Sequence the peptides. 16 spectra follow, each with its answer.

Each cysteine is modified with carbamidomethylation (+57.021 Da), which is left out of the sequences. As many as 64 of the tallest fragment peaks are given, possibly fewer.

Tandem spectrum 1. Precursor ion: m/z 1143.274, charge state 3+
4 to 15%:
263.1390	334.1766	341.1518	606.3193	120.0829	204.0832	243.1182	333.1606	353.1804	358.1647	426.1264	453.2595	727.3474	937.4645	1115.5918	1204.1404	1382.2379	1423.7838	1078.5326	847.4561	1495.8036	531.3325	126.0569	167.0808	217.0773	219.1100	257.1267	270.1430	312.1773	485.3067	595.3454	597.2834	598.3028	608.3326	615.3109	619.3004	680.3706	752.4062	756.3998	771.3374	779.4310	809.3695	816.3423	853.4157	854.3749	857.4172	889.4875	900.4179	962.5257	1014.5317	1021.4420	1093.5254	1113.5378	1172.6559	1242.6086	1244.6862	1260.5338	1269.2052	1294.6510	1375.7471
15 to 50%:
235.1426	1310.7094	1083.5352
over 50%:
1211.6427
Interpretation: YVAFGQLIEGTDVLQQLELVPTENERPIQK
Confidence: fairly high
Also possible: none found
Modified residues: none | Intensity explained: 37%
Annotated peaks: y4 at 485.3067, y10 at 1211.6427, y10++ at 606.3193, y11 +V at 1310.7094, y12 +L at 1423.7838, y21++ at 1204.1404, b2 +YV at 263.1390, b3 +A at 334.1766, b12 at 1294.6510, a2 at 235.1426, immonium F at 120.0829

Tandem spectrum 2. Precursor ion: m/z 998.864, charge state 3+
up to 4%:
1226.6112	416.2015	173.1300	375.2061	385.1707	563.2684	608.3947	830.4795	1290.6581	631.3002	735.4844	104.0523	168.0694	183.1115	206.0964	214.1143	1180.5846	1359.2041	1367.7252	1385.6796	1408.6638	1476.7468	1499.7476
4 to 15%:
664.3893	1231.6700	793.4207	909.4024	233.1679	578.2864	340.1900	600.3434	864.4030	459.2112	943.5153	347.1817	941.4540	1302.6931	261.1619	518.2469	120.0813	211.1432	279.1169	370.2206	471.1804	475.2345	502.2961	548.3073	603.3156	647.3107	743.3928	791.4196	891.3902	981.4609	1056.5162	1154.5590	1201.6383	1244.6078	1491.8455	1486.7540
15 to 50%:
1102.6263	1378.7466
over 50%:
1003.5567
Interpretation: IFMGNLDNSGLKVNLFEVPLEVQYVR
Confidence: fairly high
Also possible: none found
Modified residues: none | Intensity explained: 58%
Annotated peaks: y5 at 664.3893, y6 +E at 793.4207, y8 +PL at 1003.5567, y9 +V at 1102.6263, y10 +E at 1231.6700, y11 +F at 1378.7466, y12 +L at 1491.8455, y24++ at 1367.7252, b2 +IF at 261.1619, b5 +MGN at 563.2684, b12 at 1290.6581, y24-NH3++ at 1359.2041, b14-NH3 at 1486.7540, b14-H2O++ at 743.3928, a2 at 233.1679, internal-FM at 279.1169, internal-PLE at 340.1900, internal-NLF at 375.2061, internal-MGNL at 416.2015, immonium M at 104.0523, immonium F at 120.0813

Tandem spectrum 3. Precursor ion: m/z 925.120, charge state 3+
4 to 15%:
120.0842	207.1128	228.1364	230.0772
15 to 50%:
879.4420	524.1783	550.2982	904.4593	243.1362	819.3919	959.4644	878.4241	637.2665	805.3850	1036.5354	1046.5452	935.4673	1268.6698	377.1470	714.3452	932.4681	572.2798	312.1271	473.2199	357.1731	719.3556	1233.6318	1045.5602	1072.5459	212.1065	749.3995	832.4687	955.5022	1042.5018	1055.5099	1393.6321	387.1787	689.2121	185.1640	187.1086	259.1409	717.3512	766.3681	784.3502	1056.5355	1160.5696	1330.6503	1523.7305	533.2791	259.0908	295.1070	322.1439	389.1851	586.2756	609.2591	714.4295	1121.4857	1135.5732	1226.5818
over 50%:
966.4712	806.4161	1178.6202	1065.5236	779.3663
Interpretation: NDFM[+15.9949]LPNGSFTQNLLVFGNSWEVK
Confidence: fairly high
Also possible: none found
Modified residues: oxidation on M4 | Intensity explained: 24%
Annotated peaks: y7 at 819.3919, y8 +F at 966.4712, y9 +V at 1065.5236, y9++ at 533.2791, y10 +L at 1178.6202, b2 +ND at 230.0772, b3 +F at 377.1470, b4 +M[+15.9949] at 524.1783, b5 +L at 637.2665, b10-H2O at 1121.4857

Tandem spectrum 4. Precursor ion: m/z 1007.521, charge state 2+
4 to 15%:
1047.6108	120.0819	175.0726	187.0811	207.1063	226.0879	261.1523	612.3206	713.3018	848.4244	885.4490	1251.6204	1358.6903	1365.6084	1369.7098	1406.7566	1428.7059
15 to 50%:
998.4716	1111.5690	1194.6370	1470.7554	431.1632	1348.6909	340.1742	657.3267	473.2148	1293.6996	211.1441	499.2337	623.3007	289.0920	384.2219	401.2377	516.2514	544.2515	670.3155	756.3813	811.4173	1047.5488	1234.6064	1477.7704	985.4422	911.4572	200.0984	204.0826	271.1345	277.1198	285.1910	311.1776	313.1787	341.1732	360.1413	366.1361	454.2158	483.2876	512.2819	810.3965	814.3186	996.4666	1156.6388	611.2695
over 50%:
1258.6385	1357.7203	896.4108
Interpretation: LCAGAAIVFLSTSNTM[+15.9949]TIK
Confidence: fairly high
Also possible: none found
Modified residues: oxidation on M16 | Intensity explained: 35%
Annotated peaks: y7 at 810.3965, y8 +T at 911.4572, y9 +S at 998.4716, y10 +L at 1111.5690, y11 +F at 1258.6385, y12 +V at 1357.7203, y13 +I at 1470.7554, b5 at 473.2148, b6 +A at 544.2515, b7 +I at 657.3267, y11-CH4SO at 1194.6370, y12-CH4SO at 1293.6996, b9-H2O at 885.4490, immonium F at 120.0819

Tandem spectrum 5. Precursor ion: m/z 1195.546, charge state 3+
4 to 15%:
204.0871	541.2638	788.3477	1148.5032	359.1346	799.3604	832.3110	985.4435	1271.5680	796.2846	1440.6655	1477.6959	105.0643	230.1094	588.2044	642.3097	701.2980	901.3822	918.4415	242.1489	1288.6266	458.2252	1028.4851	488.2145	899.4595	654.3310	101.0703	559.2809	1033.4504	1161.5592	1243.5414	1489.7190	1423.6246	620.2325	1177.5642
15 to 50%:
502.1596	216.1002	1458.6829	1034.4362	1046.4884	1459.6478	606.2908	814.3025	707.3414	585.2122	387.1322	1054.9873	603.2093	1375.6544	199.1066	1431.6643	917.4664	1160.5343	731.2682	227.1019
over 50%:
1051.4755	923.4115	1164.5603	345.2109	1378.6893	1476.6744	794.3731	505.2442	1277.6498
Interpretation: SQLETTKEENQSTPECDTQTLLQESTTCPTK
Confidence: high
Also possible: none found
Modified residues: only the fixed ones | Intensity explained: 79% | From protein: Leucine zipper protein 2 (LUZP2, A0A8D1EIA7) | Organism: Sus scrofa
Annotated peaks: y3 +PTK at 345.2109, y4 +C at 505.2442, y5 +T at 606.2908, y6 +T at 707.3414, y7 +S at 794.3731, y8 +E at 923.4115, y9 +Q at 1051.4755, y10 +L at 1164.5603, y11 +L at 1277.6498, y12 +T at 1378.6893, y18++ at 1054.9873, b2 +SQ at 216.1002, b4 +LE at 458.2252, b5 +T at 559.2809, b8 +TKE at 917.4664, b9 +E at 1046.4884, b10 +N at 1160.5343, b11 +Q at 1288.6266, b12 +S at 1375.6544, b13 +T at 1476.6744, y4-NH3 at 488.2145, y9-H2O at 1033.4504, y9-NH3 at 1034.4362, y13-NH3 at 1489.7190, b5-H2O at 541.2638, b6-H2O at 642.3097, b8-H2O at 899.4595, b9-H2O at 1028.4851, b11-NH3 at 1271.5680, b13-H2O at 1458.6829, b13-NH3 at 1459.6478, internal-TP at 199.1066, internal-PE at 227.1019, internal-QL at 242.1489, internal-PEC at 387.1322, internal-PECD at 502.1596, internal-PECDT at 603.2093, internal-PECDTQ at 731.2682, immonium Q at 101.0703

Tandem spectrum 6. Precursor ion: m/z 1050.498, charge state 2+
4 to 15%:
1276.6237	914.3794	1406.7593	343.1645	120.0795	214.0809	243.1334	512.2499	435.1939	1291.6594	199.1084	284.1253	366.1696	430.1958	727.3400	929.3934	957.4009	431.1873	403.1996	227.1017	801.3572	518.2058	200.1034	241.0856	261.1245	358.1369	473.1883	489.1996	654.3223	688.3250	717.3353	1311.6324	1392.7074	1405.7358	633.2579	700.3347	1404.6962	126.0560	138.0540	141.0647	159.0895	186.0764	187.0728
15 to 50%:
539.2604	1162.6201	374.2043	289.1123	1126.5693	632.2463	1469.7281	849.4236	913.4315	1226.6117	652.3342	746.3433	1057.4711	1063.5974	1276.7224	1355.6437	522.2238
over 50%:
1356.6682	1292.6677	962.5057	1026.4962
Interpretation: SSGGIDDIETVINM[+15.9949]LYNSR
Confidence: fairly high
Also possible: none found
Modified residues: oxidation on M14 | Intensity explained: 29%
Annotated peaks: y4 at 539.2604, y5 +L at 652.3342, y7 +NM[+15.9949] at 913.4315, y8 +I at 1026.4962, y10 +TV at 1226.6117, y11 +E at 1355.6437, b4 at 289.1123, b7 +IDD at 632.2463, y4-NH3 at 522.2238, y10-CH4SO at 1162.6201, y11-CH4SO at 1291.6594, b3-H2O at 214.0809, b10-H2O at 957.4009, internal-DDIE at 473.1883

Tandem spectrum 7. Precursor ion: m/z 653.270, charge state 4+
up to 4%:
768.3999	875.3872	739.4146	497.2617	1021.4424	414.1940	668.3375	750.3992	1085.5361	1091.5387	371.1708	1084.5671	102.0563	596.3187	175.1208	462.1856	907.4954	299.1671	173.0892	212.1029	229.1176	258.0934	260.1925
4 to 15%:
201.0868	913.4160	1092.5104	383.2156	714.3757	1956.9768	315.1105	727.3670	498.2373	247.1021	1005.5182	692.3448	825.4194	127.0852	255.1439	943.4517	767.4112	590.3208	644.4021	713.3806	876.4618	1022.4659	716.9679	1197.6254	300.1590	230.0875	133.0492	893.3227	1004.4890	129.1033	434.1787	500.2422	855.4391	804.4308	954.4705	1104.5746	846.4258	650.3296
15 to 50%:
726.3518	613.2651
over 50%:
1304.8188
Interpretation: GPCFPNPCHNDAECEVIDDAHR
Confidence: fairly high
Also possible: none found
Modified residues: only the fixed ones | Intensity explained: 23%
Annotated peaks: y1 +R at 175.1208, y3 +AH at 383.2156, y4 +D at 498.2373, y5 +D at 613.2651, y6 +I at 726.3518, y7 +V at 825.4194, y8 +E at 954.4705, y18+++ at 716.9679, b3 +GPC at 315.1105, b4 +F at 462.1856, b15++ at 893.3227, a2 at 127.0852, immonium E at 102.0563

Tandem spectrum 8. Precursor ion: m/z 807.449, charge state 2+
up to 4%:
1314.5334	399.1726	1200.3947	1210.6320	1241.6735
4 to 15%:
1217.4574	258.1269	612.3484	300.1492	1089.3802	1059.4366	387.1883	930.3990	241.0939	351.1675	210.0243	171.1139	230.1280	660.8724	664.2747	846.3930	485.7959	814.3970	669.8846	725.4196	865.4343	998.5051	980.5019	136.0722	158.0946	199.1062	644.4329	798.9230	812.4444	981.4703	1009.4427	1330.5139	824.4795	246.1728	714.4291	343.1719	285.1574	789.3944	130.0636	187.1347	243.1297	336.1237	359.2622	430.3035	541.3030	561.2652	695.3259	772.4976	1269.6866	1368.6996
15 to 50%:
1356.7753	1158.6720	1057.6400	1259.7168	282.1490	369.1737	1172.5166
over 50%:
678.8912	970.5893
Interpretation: WAPTTSPTQTLAIVK
Confidence: high
Also possible: none found
Modified residues: none | Intensity explained: 56% | From protein: Maestro heat like repeat family member 2B (MROH2B, A0A8D1GKI3) | Organism: Sus scrofa
Annotated peaks: y3 +IVK at 359.2622, y4 +A at 430.3035, y6 +TL at 644.4329, y7 +Q at 772.4976, y9 +PT at 970.5893, y9++ at 485.7959, y10 +S at 1057.6400, y11 +T at 1158.6720, y12 +T at 1259.7168, y13 +P at 1356.7753, y13++ at 678.8912, b2 +WA at 258.1269, b13 at 1368.6996, y13-H2O++ at 669.8846, a2 at 230.1280, p-NH3++ at 798.9230, internal-PT-CO at 171.1139, internal-PT at 199.1062, internal-PTTS at 387.1883

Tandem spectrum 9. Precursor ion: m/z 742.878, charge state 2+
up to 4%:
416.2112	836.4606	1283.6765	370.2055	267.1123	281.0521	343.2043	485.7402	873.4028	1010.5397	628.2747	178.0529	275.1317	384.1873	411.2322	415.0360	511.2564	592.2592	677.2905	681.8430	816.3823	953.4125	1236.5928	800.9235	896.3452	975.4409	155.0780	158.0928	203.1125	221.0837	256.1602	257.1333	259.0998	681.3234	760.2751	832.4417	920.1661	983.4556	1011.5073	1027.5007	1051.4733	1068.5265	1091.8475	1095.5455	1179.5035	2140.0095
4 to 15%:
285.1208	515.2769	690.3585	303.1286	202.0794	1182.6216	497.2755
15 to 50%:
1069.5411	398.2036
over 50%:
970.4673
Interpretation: NSTIVPGGTWEPAR
Confidence: fairly high
Also possible: none found
Modified residues: none | Intensity explained: 72%
Annotated peaks: y3 +PAR at 343.2043, y7 at 816.3823, y8 +G at 873.4028, y9 +P at 970.4673, y9++ at 485.7402, y10 +V at 1069.5411, y11 +I at 1182.6216, y12 +T at 1283.6765, b2 +NS at 202.0794, b3 +T at 303.1286, b4 +I at 416.2112, b5 +V at 515.2769, y1-NH3 at 158.0928, b3-H2O at 285.1208, b4-H2O at 398.2036, b5-H2O at 497.2755, a3 at 275.1317

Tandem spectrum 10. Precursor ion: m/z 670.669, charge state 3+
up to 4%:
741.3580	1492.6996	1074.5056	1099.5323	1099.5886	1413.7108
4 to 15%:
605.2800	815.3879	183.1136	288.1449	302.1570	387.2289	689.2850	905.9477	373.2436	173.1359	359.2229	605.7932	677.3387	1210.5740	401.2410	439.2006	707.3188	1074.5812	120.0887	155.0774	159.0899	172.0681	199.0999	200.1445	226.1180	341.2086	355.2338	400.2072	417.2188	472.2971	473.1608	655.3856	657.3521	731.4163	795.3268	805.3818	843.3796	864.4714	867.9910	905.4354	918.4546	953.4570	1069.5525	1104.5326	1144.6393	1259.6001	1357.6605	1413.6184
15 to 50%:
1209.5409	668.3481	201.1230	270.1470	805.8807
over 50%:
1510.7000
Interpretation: ISSLVPGFPCHFPFNYK
Confidence: fairly high
Also possible: none found
Modified residues: only the fixed ones | Intensity explained: 46% | From protein: Epididymal sperm-binding protein 1 (ELSPBP1, Q7YR83) | Organism: Sus scrofa
Annotated peaks: y5 at 668.3481, y9 at 1209.5409, y9++ at 605.2800, y11 +GF at 1413.6184, y11++ at 707.3188, y12 +P at 1510.7000, y13++ +V at 805.3818, y15++ +SL at 905.4354, b2 +IS at 201.1230, b4 +SL at 401.2410, b2-H2O at 183.1136, b3-H2O at 270.1470, a4 at 373.2436

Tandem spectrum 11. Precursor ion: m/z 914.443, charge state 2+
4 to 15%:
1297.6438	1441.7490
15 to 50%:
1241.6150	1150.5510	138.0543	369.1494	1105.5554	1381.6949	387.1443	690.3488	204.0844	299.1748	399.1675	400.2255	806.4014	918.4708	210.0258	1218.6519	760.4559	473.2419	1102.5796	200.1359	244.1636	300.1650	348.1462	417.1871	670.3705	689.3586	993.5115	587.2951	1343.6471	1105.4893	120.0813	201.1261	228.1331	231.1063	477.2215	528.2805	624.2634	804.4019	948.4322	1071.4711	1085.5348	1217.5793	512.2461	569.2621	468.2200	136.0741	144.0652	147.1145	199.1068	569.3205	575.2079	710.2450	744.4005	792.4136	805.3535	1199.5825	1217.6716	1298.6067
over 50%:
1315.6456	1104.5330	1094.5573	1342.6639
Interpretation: EEQVTFTFYNPEVPK
Confidence: high
Also possible: none found
Modified residues: none | Intensity explained: 19%
Annotated peaks: y1 +K at 147.1145, y2 +P at 244.1636, y5 +PEV at 569.3205, y8 +FYN at 993.5115, y9 +T at 1094.5573, y10 +F at 1241.6150, y11 +T at 1342.6639, y12 +V at 1441.7490, b3 +EEQ at 387.1443, b5-H2O at 569.2621, immonium F at 120.0813, immonium Y at 136.0741

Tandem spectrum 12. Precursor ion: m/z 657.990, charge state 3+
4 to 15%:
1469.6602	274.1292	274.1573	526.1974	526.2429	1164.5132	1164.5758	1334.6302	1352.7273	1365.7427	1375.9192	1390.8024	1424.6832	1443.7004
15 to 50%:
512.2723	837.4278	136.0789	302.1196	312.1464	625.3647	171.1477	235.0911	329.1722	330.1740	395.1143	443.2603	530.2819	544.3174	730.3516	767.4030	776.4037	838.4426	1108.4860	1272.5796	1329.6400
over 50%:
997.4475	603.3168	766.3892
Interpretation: DTILSIGFQCAYPLDMK
Confidence: fairly high
Also possible: none found
Modified residues: only the fixed ones | Intensity explained: 48%
Annotated peaks: y5 at 603.3168, y6 +Y at 766.3892, y7 +A at 837.4278, y8 +C at 997.4475, y10 +FQ at 1272.5796, b5 at 530.2819, y9-NH3 at 1108.4860, y12-H2O at 1424.6832, b5-H2O at 512.2723, b6-H2O at 625.3647

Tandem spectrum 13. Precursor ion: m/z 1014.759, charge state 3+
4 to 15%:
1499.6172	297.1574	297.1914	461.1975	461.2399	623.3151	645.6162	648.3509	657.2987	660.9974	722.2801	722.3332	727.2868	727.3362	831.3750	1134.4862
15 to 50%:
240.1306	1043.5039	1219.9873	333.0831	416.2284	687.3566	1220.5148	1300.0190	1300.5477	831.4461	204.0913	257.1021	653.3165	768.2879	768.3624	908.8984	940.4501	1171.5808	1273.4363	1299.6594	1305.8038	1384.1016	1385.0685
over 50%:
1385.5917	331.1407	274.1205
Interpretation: LCGLCGDYDGDSSNDNQKPDGSPAKDEK
Confidence: fairly high
Also possible: none found
Modified residues: only the fixed ones | Intensity explained: 41%
Annotated peaks: y6 at 687.3566, y10 at 1043.5039, y11 +K at 1171.5808, y12 +Q at 1299.6594, y17++ at 908.8984, y23++ at 1219.9873, y24++ +C at 1300.0190, y26++ +GL at 1385.0685, b2 +LC at 274.1205, b3 +G at 331.1407, internal-PAK at 297.1914, internal-CGD at 333.0831

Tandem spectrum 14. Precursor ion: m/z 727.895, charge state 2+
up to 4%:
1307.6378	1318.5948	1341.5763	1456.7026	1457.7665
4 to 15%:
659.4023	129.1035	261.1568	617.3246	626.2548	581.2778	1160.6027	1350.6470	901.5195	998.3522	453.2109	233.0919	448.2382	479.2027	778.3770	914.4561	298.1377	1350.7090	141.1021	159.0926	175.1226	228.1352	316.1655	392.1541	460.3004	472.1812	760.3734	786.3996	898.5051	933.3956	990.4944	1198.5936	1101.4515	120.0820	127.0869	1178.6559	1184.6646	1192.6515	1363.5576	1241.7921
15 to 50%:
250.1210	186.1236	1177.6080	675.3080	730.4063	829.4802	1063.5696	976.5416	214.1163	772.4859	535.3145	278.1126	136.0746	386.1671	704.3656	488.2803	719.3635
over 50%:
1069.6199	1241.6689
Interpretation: NVGDPAEIQALVTK
Confidence: fairly high
Also possible: none found
Modified residues: none | Intensity explained: 33%
Annotated peaks: y6 at 659.4023, y7 +I at 772.4859, y8 +E at 901.5195, y10 +PA at 1069.6199, y10++ at 535.3145, y11 +D at 1184.6646, y12 +G at 1241.6689, b2 +NV at 214.1163, b4 +GD at 386.1671, b8-H2O at 778.3770, a2 at 186.1236, internal-PAE at 298.1377

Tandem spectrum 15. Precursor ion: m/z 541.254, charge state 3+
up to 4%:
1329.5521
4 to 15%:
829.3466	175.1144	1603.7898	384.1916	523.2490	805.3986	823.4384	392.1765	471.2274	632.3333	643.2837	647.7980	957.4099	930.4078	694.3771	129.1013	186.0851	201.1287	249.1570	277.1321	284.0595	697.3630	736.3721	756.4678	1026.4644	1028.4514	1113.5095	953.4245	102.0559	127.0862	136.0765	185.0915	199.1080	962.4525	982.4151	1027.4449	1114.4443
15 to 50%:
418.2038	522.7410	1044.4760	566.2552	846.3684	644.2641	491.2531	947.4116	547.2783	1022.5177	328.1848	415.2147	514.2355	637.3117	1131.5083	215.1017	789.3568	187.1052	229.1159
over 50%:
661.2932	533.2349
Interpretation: VDLYSPTGQQDQDR
Confidence: high
Also possible: none found
Modified residues: none | Intensity explained: 66% | From protein: A-kinase anchoring protein 4 (AKAP4, A0A286ZWH7) | Organism: Sus scrofa
Annotated peaks: y3 +QDR at 418.2038, y4 +D at 533.2349, y5 +Q at 661.2932, y6 +Q at 789.3568, y7 +G at 846.3684, y8 +T at 947.4116, y9 +P at 1044.4760, y9++ at 522.7410, y10 +S at 1131.5083, y10++ at 566.2552, y11++ +Y at 647.7980, b2 +VD at 215.1017, b3 +L at 328.1848, b4 +Y at 491.2531, y5-H2O at 643.2837, y5-NH3 at 644.2641, y7-NH3 at 829.3466, y8-NH3 at 930.4078, y9-H2O at 1026.4644, y9-NH3 at 1027.4449, y9-NH3++ at 514.2355, y10-H2O at 1113.5095, a2 at 187.1052, internal-SP at 185.0915, internal-PT at 199.1080, internal-PTGQ at 384.1916, immonium Y at 136.0765

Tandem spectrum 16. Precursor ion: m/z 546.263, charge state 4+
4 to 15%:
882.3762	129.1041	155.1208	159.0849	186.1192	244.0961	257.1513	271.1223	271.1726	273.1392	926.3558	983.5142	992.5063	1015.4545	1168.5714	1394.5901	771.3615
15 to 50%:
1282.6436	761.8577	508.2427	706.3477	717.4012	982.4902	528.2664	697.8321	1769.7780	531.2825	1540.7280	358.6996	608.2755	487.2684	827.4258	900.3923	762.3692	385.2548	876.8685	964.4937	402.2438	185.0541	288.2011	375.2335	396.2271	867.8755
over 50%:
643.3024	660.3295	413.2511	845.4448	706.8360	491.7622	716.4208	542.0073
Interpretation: KGAGVDDQENWHEGKENIR
Confidence: high
Also possible: none found
Modified residues: none | Intensity explained: 58%
Annotated peaks: y2 +IR at 288.2011, y3 +N at 402.2438, y4 +E at 531.2825, y6++ +GK at 358.6996, y7 +E at 845.4448, y8 +H at 982.4902, y8++ at 491.7622, y9 +W at 1168.5714, y10 +N at 1282.6436, y11++ +E at 706.3477, y14 +DDQ at 1769.7780, b5 at 413.2511, b7 +DD at 643.3024, b8 +Q at 771.3615, b9 +E at 900.3923, y2-NH3 at 271.1726, y7-H2O at 827.4258, y8-H2O at 964.4937, y11-NH3++ at 697.8321, y12-NH3++ at 761.8577, y14-NH3++ at 876.8685, b5-NH3 at 396.2271, b16-NH3++ at 882.3762, a5 at 385.2548, p-NH3++++ at 542.0073

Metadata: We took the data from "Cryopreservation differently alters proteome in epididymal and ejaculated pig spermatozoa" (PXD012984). The sample was taken from Sus scrofa domesticus. Conditions of this sample: material: spermatozoa. The sample was digested using trypsin. Tandem mass spectra were obtained on TripleTOF 5600.